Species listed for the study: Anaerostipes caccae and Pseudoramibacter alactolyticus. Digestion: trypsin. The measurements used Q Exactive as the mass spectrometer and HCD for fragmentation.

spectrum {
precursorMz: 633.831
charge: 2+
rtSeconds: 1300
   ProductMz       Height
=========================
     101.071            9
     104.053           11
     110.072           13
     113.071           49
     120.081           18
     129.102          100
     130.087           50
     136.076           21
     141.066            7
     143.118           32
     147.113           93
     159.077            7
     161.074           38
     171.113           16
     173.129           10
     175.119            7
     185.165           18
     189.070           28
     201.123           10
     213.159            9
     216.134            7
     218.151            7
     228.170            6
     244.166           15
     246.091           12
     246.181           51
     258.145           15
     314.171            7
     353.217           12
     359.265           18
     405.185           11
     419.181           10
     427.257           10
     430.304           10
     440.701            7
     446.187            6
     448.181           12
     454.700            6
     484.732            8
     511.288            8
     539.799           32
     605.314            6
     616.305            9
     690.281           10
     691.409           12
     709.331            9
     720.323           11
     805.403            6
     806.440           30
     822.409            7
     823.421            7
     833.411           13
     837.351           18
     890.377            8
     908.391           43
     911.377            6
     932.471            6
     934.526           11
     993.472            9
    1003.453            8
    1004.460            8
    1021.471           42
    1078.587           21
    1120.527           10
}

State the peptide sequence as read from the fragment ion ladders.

A neutral mass of 1265.647 Da follows from the precursor at m/z 633.831 with charge 2+.

Beginning at water plus a proton (19.018), read the y ions from the C-terminus:
y1 147.113: +128.095 = K
y2 246.181: +99.068 = V
y3 359.265: +113.084 = L/I
y4 430.304: +71.039 = A
y6 691.409: +261.105 = possibly F + N (order not shown)
y7 806.440: +115.031 = D
y8 934.526: +128.086 = K
y10 1078.587: +144.061 = possibly G + S (order not shown)
MH+ exceeds the last y ion by 188.07, corresponding to possibly G + M, or S + T (order not shown)

b-ion ladder, read starting at the N-terminus, from a single proton (1.007):
b2 189.070: +188.063 = possibly G + M, or S + T (order not shown)
b3 246.091: +57.021 = G
b? 690.281: +444.190 = an open gap
b? 837.351: +147.070 = F
b? 908.391: +71.040 = A
b? 1021.471: +113.080 = L/I
From the final b ion to the full peptide (MH+, water subtracted): 227.17 = possibly K + V (order not shown)

Given the precursor mass, the b ion at 246.091 and the y ion at 934.526 break bonds that are 87.05 apart: S
Given the precursor mass, the b ion at 690.281 and the y ion at 691.409 break bonds that are 114.03 apart: N

These steps get as far as [gap 188.063]GSKDNFALVK, leaving the gaps open. Mass does not tell L from I, so L stands for either.

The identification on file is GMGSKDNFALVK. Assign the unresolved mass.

Gap 188.063 -> GM (188.062)
Its calculated mass is 1265.644 Da, and the precursor gives 1265.647.

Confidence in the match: 0.99
Fragment ions: 147.113 [y1], 246.181 [y2], 359.265 [y3], 430.304 [y4], 691.409 [y6], 806.440 [y7], 934.526 [y8], 511.288 [y9++], 1078.587 [y10], 539.799 [y10++], 605.314 [y11++], 189.070 [b2], 246.091 [b3], 690.281 [b7], 837.351 [b8], 419.181 [b8++], 908.391 [b9], 454.700 [b9++], 1021.471 [b10], 129.102 [y1-H2O], 130.087 [y1-NH3], 228.170 [y2-H2O], 890.377 [b9-H2O], 446.187 [b9-NH3++], 1003.453 [b10-H2O], 1004.460 [b10-NH3], 161.074 [a2], 185.165 [internal LV-CO], 213.159 [internal LV], 216.134 [internal SK], 448.181 [internal DNFA], 104.053 [imm M], 120.081 [imm F]